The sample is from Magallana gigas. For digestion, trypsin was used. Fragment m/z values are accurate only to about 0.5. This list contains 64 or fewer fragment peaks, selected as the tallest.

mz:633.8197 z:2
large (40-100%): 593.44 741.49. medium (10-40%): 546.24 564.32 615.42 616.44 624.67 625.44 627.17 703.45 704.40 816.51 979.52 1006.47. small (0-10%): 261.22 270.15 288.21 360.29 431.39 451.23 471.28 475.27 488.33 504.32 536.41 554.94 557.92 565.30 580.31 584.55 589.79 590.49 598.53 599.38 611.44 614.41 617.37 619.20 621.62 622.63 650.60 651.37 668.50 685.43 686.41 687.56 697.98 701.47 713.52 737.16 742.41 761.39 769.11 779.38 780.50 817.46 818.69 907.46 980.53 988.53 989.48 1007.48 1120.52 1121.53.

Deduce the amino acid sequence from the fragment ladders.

The precursor sits at m/z 633.8197 with charge 2+, so the neutral mass is 1265.625 Da.

y series | from C-terminus | start H2O + H+ (19.018):
y2 261.22: +242.20 = maybe E + L/I, or K/Q + N; order not shown
y3 360.29: +99.07 = V
y4 488.33: +128.04 = K/Q
y5 616.44: +128.11 = K/Q
y6 703.45: +87.01 = S
y7 816.51: +113.06 = L/I
y8 979.52: +163.01 = Y
From the final y ion to the full peptide (MH+): 287.11 = maybe M + R, or T + W; order not shown

Starting from a proton (1.007), the b series reads from the N-terminus:
b(n) 288.21: +287.20 = maybe M + R, or T + W; order not shown
b(n) 451.23: +163.02 = Y
b(n) 564.32: +113.09 = L/I
b(n) 651.37: +87.05 = S
b(n) 779.38: +128.01 = K/Q
b(n) 907.46: +128.08 = K/Q
b(n) 1006.47: +99.01 = V
b(n) 1120.52: +114.05 = N
MH+ - H2O - last b ion: 128.10 = K/Q

Partial sequence: <gap 287.20>YLS(K/Q)(K/Q)VN(K/Q). L = Leu or Ile.

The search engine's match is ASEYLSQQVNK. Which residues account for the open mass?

287.20: ASE, 287.112 by calculation
Calculated mass 1265.625 Da; observed 1265.625 Da.

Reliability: 99%
Ions assigned: y2 = 261.22, b3-H2O = 270.15, b3 = 288.21, y3 = 360.29, b4 = 451.23, y4-NH3 = 471.28, y4 = 488.33, b5-H2O = 546.24, y9^2 = 554.94, b5 = 564.32, b5 isotope = 565.30, y5 = 616.44, y5 isotope = 617.37, precursor-H2O^2 = 624.67, b6 = 651.37, y6-H2O = 685.43, y6-NH3 = 686.41, y6-NH3 isotope = 687.56, y6 = 703.45, y6 isotope = 704.40, b7-H2O = 761.39, b7 = 779.38, b7 isotope = 780.50, y7 = 816.51, y7 isotope = 817.46, b8 = 907.46, y8 = 979.52, y8 isotope = 980.53, b9-H2O = 988.53, b9 = 1006.47, b9 isotope = 1007.48, b10 = 1120.52, b10 isotope = 1121.53